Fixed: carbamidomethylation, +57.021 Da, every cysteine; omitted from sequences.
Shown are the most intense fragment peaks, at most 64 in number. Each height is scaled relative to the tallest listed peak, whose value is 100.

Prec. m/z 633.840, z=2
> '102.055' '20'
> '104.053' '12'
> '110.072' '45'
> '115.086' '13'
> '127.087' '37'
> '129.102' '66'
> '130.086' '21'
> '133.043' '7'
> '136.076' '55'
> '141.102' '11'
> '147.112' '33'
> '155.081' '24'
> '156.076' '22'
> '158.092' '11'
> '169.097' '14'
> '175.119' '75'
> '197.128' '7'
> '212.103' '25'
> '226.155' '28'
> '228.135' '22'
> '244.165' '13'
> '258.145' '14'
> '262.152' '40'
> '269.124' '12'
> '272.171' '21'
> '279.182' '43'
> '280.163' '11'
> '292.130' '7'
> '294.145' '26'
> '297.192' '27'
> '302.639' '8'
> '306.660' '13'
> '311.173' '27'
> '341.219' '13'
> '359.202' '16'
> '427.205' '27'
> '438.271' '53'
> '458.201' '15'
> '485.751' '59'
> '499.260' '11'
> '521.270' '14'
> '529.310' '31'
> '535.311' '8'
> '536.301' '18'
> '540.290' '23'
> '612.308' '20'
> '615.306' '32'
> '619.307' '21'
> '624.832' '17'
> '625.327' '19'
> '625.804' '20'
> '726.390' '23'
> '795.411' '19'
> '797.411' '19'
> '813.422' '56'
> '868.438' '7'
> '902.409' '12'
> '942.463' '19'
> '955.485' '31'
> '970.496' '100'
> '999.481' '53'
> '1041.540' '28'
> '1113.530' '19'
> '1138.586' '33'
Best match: KPAPGATDAVPSR
Conf.: very high
Close rivals: none close
Mods: none | Molecular formula: C54H91N17O18 | Calculated mass: 1265.6728 Da | Cleavages seen: 7 of 12 | From protein: RNA polymerase II elongation factor ELL (ELL, P55199) | Protein positions: 164-176 | Taxon: Homo sapiens | Residues the ladder does not order: P4-D8, A9-V10
Annotation:
- 158.09: y1-NH3
- 175.12: y1
- 226.16: b2
- 262.15: y2
- 279.18: b3-H2O
- 280.16: b3-NH3
- 297.19: b3
- 359.20: y3
- 485.75: y10++
- 521.27: y11++
- 529.31: y5
- 624.83: prec-H2O++
- 625.33: prec-NH3++
- 970.50: y10
- 1041.54: y11
- 1138.59: y12
Probable co-eluting peptide: GPNGESSVIHDR [z=2] - b2 155.08, b3 269.12, y3 427.21, y4 540.29, y6 726.39, y7 813.42, y8 942.46, y9 999.48, y10 1113.53

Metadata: In terms of species, the sample is from Homo sapiens. Sample details: strain: OVISE; material: cultured cells; genotype: ARID1A mutant with tet-inducible wild-type ARID1A; treatment: vehicle (DMSO); time: 96 h; medium: RPMI 1640 with 10% fetal calf serum. Digest: trypsin. Dissociation method: HCD.